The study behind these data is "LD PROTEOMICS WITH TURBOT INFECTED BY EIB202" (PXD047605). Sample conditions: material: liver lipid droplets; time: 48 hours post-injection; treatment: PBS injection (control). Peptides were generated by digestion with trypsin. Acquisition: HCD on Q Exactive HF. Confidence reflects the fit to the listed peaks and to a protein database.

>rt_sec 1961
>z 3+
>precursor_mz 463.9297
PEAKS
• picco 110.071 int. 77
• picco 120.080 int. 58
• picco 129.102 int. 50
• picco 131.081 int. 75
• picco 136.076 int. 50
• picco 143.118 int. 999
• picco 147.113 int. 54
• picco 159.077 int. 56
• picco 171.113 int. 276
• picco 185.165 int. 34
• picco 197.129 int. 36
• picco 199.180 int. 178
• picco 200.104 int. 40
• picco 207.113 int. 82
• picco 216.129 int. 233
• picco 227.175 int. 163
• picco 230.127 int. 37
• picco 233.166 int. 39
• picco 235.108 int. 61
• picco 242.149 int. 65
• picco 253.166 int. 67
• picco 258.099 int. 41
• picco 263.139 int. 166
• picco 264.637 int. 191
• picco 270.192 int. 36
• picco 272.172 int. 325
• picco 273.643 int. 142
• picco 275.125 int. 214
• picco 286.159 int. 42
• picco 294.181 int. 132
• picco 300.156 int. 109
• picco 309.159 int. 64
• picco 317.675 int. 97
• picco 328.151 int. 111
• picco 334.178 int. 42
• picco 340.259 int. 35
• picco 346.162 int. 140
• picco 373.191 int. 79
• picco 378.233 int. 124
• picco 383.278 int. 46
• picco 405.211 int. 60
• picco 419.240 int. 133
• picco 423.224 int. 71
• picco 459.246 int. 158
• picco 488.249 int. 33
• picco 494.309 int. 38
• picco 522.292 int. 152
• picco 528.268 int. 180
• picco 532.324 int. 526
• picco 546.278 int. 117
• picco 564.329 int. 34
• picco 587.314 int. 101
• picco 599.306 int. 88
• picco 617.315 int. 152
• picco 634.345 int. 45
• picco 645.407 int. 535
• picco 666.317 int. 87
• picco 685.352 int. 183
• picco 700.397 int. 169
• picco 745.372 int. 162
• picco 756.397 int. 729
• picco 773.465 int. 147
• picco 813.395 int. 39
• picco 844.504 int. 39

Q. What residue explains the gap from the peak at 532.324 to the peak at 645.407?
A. With a residue mass of 113.084, leucine or isoleucine (L/I) matches the gap of 113.083.

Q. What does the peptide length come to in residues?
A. The peptide has 12 residues.

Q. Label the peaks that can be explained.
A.
- immonium H, 110.071
- immonium F, 120.080
- int(SA-CO), 131.081
- int(SA), 159.077
- int(LL-CO), 199.180
- int(AQ), 200.104
- int(LL), 227.175
- b4 2+, 230.127
- int(QL), 242.149
- y2, 263.139
- b5-H2O 2+, 264.637
- int(LR), 270.192
- b5 2+, 273.643
- b2, 275.125
- b6-H2O 2+, 300.156
- b6 2+, 309.159
- b3-H2O, 328.151
- b3, 346.162
- b7 2+, 373.191
- int(LLR), 383.278
- y3, 419.240
- b4, 459.246
- b5-H2O, 528.268
- y4, 532.324
- b5, 546.278
- b10 2+, 564.329
- b6-H2O, 599.306
- b6, 617.315
- y5, 645.407
- b7, 745.372
- y6, 773.465
- y7, 844.504

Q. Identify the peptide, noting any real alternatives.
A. HHAISAQLLRPF
Estimated confidence: secure

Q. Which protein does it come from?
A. Calnexin (F2P81_008372, A0A6A4T240), residues 134 to 145; the same sequence is also encoded elsewhere (other genes: 2).

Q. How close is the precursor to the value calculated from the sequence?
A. With a calculated m/z of 463.9298, the error comes to -0.3 ppm.

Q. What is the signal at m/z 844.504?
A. At m/z 844.504 the ion is y7, which denotes the last 7 residues (AQLLRPF), charge 1+.